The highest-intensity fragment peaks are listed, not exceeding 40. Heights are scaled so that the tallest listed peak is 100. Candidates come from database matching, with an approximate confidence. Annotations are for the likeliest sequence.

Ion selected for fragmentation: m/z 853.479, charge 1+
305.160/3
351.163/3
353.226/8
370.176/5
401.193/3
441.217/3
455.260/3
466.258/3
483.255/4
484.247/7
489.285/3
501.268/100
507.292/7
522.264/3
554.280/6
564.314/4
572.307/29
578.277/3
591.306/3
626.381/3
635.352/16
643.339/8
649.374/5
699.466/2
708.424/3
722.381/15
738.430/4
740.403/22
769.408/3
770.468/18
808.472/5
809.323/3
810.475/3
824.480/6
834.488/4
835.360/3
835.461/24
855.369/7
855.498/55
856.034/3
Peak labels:
y5: 501.268
y6 +A: 572.307
y7 +A: 643.339
y8 +P: 740.403
b4: 353.226
b6 +PG: 507.292
b7 +Q: 635.352
b8 +S: 722.381
y5-H2O: 483.255
y5-NH3: 484.247
y6-H2O: 554.280
b6-H2O: 489.285
precursor-H2O: 835.461
int(PGQS): 370.176
int(PAAPGQ): 522.264
Interpretation: LPAAPGQSI
P(correct): 0.99
Intensity explained: 63%; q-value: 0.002; Protein match: eEF1A lysine and N-terminal methyltransferase (METTL13, Q8N6R0); Protein positions: 456-464; Organism: Homo sapiens; Neutral mass: 852.472 Da

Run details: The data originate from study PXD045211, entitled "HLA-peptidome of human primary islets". The biological source of the sample is Homo sapiens. Sample conditions: material: pancreatic islets; clinical group: non-diabetic donor; treatment: none (untreated); extract: HLA class I-bound peptides (W6/32 immunoprecipitation). Enzyme field: none; sample not digested. Spectrometer: timsTOF SCP.